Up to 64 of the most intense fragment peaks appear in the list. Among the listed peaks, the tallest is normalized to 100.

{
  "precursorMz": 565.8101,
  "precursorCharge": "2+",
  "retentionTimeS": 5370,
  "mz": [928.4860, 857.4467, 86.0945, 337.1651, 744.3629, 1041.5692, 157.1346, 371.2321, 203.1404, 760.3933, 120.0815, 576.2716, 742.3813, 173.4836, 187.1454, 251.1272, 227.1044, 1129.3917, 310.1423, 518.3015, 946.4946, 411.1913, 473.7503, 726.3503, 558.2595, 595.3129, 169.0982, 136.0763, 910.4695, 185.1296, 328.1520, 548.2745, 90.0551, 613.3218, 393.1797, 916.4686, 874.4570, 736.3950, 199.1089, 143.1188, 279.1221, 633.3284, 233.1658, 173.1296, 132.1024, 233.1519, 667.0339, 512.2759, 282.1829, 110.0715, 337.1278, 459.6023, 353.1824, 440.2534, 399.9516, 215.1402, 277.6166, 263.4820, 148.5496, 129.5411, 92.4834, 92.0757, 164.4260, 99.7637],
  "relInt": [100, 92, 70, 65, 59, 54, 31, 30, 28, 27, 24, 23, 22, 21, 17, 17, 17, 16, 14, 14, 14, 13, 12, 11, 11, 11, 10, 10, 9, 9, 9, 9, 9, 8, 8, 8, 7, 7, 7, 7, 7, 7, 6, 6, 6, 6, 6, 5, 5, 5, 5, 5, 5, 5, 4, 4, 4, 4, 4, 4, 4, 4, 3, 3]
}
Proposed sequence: ALPETTFPALA
Match confidence: 99%
Mods: none; Monoisotopic mass: 1129.6019 Da; Explained intensity: 55%; Source protein: Synergin gamma (SYNRG, Q9UMZ2); Residues: 955-965; Organism: Homo sapiens; Order not fixed by the main ion series: A1-L2, E4-T5
Peaks accounted for: 90.0551 is y1, 120.0815 is imm(F), 157.1346 is a2, 169.0982 is int(PA), 185.1296 is b2, 199.1089 is int(PE-CO), 203.1404 is y2, 227.1044 is int(PE), 282.1829 is b3, 310.1423 is int(PET-H2O), 328.1520 is int(PET), 371.2321 is y4, 512.2759 is b5, 518.3015 is y5, 576.2716 is int(PETTF), 595.3129 is b6-H2O, 613.3218 is b6, 742.3813 is b7-H2O, 760.3933 is b7, 857.4467 is b8, 910.4695 is b9-H2O, 928.4860 is b9, 946.4946 is y9, 1041.5692 is b10

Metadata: The sample originates from Homo sapiens. Experimental condition: run type: fraction series; strain: SK-N-MC expressing HLA-A*02:01; material: cells; health: Ewing sarcoma; treatment: untreated; extract: HLA class I peptides (bb7.2 immunoprecipitation); fraction: 5. Protease treatment was omitted before the peptides were measured. Mass spectrometer used: Orbitrap Fusion.